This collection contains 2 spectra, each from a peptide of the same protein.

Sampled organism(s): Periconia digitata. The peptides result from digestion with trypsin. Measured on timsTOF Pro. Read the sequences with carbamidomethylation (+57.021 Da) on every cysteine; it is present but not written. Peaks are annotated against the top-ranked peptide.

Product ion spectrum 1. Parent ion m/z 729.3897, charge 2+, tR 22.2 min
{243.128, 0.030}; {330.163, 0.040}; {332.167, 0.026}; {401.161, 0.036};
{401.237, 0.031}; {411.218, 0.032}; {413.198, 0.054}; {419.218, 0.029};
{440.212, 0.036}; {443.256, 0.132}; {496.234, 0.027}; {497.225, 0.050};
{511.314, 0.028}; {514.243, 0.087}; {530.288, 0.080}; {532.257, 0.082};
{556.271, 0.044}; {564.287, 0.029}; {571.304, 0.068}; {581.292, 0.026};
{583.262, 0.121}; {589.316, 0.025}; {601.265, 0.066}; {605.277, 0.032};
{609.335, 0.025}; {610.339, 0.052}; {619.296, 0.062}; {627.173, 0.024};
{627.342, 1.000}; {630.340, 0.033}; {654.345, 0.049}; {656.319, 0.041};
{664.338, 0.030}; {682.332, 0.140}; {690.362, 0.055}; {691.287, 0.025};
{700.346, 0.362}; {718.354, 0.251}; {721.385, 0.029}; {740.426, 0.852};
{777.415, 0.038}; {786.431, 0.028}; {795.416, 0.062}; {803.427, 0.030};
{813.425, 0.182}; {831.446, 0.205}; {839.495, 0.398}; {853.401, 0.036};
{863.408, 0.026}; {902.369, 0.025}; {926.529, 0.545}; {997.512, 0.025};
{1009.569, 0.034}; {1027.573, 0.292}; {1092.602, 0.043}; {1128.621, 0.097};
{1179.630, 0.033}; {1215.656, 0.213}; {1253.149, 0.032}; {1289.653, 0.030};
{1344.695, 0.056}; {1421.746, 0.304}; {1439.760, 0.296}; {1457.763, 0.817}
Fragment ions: [(443.26, "y5"), (530.29, "y6 +S"), (627.34, "y7 +P"), (740.43, "y8 +L"), (839.50, "y9 +V"), (926.53, "y10 +S"), (1027.57, "y11 +T"), (1128.62, "y12 +T"), (1215.66, "y13 +S"), (1344.70, "y14 +E"), (243.13, "b2 +LE"), (330.16, "b3 +S"), (532.26, "b5 +TT"), (619.30, "b6 +S"), (718.35, "b7 +V"), (831.45, "b8 +L"), (609.34, "y7-H2O"), (1009.57, "y11-H2O"), (664.34, "y14-NH3^2"), (413.20, "b4-H2O"), (514.24, "b5-H2O"), (700.35, "b7-H2O"), (813.43, "b8-H2O"), (997.51, "b10-H2O"), (690.36, "a7"), (401.24, "internal TSVL")]
Best candidate: LESTTSVLPSPGAAK
Reliability: 0.99

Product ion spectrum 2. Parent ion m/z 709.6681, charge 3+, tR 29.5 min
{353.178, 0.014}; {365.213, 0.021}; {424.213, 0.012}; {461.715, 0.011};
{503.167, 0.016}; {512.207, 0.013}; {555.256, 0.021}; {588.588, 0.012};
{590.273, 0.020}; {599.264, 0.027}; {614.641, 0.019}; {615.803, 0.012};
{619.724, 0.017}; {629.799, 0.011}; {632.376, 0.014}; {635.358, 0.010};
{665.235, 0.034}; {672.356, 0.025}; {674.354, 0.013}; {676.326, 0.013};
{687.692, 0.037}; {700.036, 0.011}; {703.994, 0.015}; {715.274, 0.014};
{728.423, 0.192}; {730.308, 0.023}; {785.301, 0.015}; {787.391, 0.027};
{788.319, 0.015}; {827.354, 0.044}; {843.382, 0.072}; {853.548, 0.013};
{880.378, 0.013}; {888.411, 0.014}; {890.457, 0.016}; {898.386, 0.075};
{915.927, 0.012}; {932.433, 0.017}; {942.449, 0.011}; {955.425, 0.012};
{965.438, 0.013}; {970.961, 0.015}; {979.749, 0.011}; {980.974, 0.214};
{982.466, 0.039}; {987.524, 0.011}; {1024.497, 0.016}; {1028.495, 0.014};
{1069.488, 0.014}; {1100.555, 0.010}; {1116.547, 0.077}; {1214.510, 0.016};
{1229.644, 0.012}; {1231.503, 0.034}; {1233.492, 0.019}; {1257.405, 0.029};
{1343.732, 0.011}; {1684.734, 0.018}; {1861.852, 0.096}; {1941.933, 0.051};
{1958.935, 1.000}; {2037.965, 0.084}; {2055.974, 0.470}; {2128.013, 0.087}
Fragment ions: [(728.42, "y6"), (1116.55, "y10"), (1229.64, "y11 +L"), (1861.85, "y17"), (1958.94, "y18 +P"), (2055.97, "y19 +P"), (1028.50, "y19^2"), (353.18, "b4"), (424.21, "b5 +A"), (555.26, "b6 +M"), (785.30, "b8 +DD"), (898.39, "b9 +L"), (843.38, "y15-H2O^2"), (1941.93, "y18-NH3"), (970.96, "y18-H2O^2"), (2037.97, "y19-H2O"), (880.38, "b9-H2O"), (982.47, "b19-NH3^2"), (703.99, "p-NH3^3")]
Best candidate: APPSAMDDLLGESDPEINKK
Reliability: 0.99

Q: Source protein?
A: Uncharacterized protein (PDIGIT_LOCUS6694, A0A9W4UCF4).

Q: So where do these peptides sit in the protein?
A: APPSAMDDLLGESDPEINKK (500-519), LESTTSVLPSPGAAK (1096-1110).

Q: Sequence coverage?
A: Coverage = 35/1410 residues = 2%.